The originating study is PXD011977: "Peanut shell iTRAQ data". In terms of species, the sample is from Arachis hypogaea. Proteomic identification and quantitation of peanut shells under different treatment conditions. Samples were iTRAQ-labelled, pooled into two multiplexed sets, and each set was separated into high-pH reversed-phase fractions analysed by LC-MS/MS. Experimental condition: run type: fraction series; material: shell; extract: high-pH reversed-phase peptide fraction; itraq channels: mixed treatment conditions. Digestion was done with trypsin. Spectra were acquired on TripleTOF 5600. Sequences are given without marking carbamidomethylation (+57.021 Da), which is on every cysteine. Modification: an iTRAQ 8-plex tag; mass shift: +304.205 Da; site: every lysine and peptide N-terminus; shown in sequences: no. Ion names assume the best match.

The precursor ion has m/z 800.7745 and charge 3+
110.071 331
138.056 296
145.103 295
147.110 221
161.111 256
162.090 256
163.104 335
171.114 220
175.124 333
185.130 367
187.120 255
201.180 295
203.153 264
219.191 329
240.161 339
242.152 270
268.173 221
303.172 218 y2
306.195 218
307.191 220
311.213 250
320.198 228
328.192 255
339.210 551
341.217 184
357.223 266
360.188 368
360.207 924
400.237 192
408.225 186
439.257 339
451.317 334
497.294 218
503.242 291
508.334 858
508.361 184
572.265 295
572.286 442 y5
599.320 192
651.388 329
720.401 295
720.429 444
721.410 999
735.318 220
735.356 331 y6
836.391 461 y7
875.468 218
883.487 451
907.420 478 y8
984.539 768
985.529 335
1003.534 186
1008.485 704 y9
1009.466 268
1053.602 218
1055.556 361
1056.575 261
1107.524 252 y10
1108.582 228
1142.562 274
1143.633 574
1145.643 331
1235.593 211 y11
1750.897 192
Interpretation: NSKNLQVTATYPDGQR
Chance of being right: 0.90
Molecular formula: C89[13C]14H170N30[15N]2O33
Precursor error: -0.1 ppm